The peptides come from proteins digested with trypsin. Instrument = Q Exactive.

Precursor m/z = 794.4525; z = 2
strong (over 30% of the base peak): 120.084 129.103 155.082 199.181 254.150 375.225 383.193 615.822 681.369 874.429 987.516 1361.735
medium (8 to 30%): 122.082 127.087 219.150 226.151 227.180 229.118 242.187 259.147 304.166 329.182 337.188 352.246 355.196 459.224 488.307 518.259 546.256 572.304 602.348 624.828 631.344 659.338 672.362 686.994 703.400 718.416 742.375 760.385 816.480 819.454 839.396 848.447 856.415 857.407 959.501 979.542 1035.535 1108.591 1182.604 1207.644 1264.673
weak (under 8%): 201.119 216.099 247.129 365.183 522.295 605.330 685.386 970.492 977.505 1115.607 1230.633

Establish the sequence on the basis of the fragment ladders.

At charge 2+, a precursor m/z of 794.4525 gives a neutral mass of 1586.890 Da.

From the C-terminus, the y series, with water plus one proton (19.018) as its origin:
y2 247.129: +228.111 = maybe D + L/I, or E + V, or M + P; order not shown
y3 375.225: +128.096 = K
y4 488.307: +113.082 = L/I
y5 602.348: +114.041 = N
y6 703.400: +101.052 = T
y7 816.480: +113.080 = L/I
y8 979.542: +163.062 = Y
y9 1108.591: +129.049 = E
y10 1207.644: +99.053 = V
y11 1264.673: +57.029 = G
y12 1361.735: +97.062 = P
Intact peptide (MH+) less the final y ion: 226.16 = perhaps L/I + L/I

Partial sequence: [226.16 Da]PGVEYLTNLK[228.111 Da]. Each L may be isoleucine.

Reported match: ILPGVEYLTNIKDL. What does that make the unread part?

IL weighs 226.168, for the gap of 226.16.
DL weighs 228.111, for the gap of 228.111.
Its calculated mass is 1586.892 Da, and the precursor gives 1586.890.

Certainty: 99%
Interpreted peaks: 199.181 a2, 229.118 y2-H2O, 247.129 y2, 254.150 PGV internal, 329.182 LTN internal, 375.225 y3, 383.193 PGVE internal, 488.307 y4, 546.256 PGVEY internal, 602.348 y5, 659.338 PGVEYL internal, 672.362 y12-H2O^2+, 681.369 y12^2+, 685.386 y6-H2O, 703.400 y6, 816.480 y7, 979.542 y8, 1108.591 y9, 1207.644 y10, 1264.673 y11, 1361.735 y12
Likely interfering peptide: VGFVFTDTPVFDLK, charge 2, m/z 792.92; its peaks: 304.166 b3, 522.295 y4, 718.416 y6, 1035.535 y9, 1182.604 y10